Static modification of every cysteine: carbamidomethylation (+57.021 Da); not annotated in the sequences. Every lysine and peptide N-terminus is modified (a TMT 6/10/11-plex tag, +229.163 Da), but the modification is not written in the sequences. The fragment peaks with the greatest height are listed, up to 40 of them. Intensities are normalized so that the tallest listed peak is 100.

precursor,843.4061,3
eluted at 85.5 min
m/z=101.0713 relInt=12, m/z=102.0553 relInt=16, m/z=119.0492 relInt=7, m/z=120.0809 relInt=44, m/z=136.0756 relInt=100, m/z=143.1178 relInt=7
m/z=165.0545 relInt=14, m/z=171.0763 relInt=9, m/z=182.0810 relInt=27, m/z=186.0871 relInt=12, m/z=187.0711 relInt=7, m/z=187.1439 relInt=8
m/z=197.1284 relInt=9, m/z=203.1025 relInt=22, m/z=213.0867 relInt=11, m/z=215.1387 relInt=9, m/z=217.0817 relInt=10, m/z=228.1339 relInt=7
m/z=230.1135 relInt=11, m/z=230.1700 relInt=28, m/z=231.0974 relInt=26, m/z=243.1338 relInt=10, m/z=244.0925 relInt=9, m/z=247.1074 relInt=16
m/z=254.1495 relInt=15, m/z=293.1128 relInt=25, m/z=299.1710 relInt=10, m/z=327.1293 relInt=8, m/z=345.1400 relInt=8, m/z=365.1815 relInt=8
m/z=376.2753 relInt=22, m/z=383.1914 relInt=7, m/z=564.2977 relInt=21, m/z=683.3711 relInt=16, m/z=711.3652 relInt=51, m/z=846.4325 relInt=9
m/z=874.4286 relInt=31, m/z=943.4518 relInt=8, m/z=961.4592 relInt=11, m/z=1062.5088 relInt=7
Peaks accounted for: imm(Q) (101.0713), imm(E) (102.0553), imm(F) (120.0809), imm(Y) (136.0756), y1+ (182.0810), int. NA (186.0871), int. EG (187.0711), int. TI-CO (187.1439), int. TI-H2O (197.1284), int. TE-CO (203.1025), int. TE-H2O (213.0867), int. TI (215.1387), int. DT (217.0817), int. IN (228.1339), int. TQ (230.1135), tag ion (230.1700), int. TE (231.0974), int. IE (243.1338), int. QD (244.0925), y2-H2O+ (293.1128), int. INA (299.1710), int. TQD-H2O (327.1293), int. TQD (345.1400), b4+ (564.2977), a5+ (683.3711), b5+ (711.3652), a6+ (846.4325), b6+ (874.4286), b7-H2O+ (943.4518), b7+ (961.4592), b8+ (1062.5088)
Plausible peptides:
- YGGGFYSTQDTINAIEGLTEY | highly likely
Precursor mass error: +0.3 ppm; Bonds covered: 6 of 20; Source protein: Complement C5 (C5, P01031); Residues: 1280-1300; Protein's organism: Homo sapiens; Neutral mass: 2527.196 Da; Stretches of unproven order: Y1-G4, Q9-E20

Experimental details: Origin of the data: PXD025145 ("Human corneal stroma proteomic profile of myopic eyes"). Sampled organism(s): Homo sapiens. Experimental condition: run type: fraction series; material: corneal stroma tissue (surgical lenticule); clinical group: myopia; tmt channels: low myopia (3 pools) and high myopia (3 pools); fraction: fraction 5. Protein cleavage by trypsin. Acquired on Q Exactive with HCD.